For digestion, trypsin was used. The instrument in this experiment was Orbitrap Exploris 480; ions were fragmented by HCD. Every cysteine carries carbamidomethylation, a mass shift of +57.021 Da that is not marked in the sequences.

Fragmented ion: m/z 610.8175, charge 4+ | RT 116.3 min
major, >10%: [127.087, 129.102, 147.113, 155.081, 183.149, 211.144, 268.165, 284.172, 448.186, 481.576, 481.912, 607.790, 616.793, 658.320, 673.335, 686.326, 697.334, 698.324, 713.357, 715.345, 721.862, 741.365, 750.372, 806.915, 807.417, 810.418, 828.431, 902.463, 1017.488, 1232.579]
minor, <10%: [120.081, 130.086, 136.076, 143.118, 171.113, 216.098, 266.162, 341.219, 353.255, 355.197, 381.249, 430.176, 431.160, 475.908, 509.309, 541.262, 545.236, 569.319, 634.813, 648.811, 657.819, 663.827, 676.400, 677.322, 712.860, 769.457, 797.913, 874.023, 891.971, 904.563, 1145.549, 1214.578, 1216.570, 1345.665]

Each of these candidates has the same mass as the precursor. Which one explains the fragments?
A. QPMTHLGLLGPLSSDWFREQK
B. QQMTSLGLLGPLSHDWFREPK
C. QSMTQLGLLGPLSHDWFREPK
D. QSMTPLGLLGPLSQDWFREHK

Best fit: D
For the b and y ions, the match counts are 1 for A, 1 for B, 3 for C and 21 for D.

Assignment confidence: 99%
Annotation: 147.113 is y1, 284.172 is y2, 569.319 is y4, 902.463 is y6, 1017.488 is y7, 1145.549 is y8, 1232.579 is y9, 616.793 is y9^2, 1345.665 is y10, 673.335 is y10^2, 721.862 is y11^2, 481.576 is y11^3, 750.372 is y12^2, 806.915 is y13^2, 891.971 is y15^2, 216.098 is b2, 448.186 is b4, 545.236 is b5, 658.320 is b6, 715.345 is b7, 828.431 is b8, 129.102 is y1-18, 130.086 is y1-17, 266.162 is y2-18, 1214.578 is y9-18, 607.790 is y9-18^2, 712.860 is y11-18^2, 741.365 is y12-18^2, 797.913 is y13-18^2, 430.176 is b4-18, 431.160 is b4-17, 697.334 is b7-18, 698.324 is b7-17, 810.418 is b8-18, 127.087 is GP-28 internal, 143.118 is LG-28 internal, 155.081 is GP internal, 171.113 is LG internal, 183.149 is PL-28 internal, 211.144 is PL internal, 268.165 is PLG internal, 341.219 is GLLG internal, 355.197 is GPLS internal, 381.249 is PLGL internal, 541.262 is PLSQD internal, 120.081 is immonium F, 481.912 is y11^3 isotope, 713.357 is y11-18^2 isotope, 807.417 is y13^2 isotope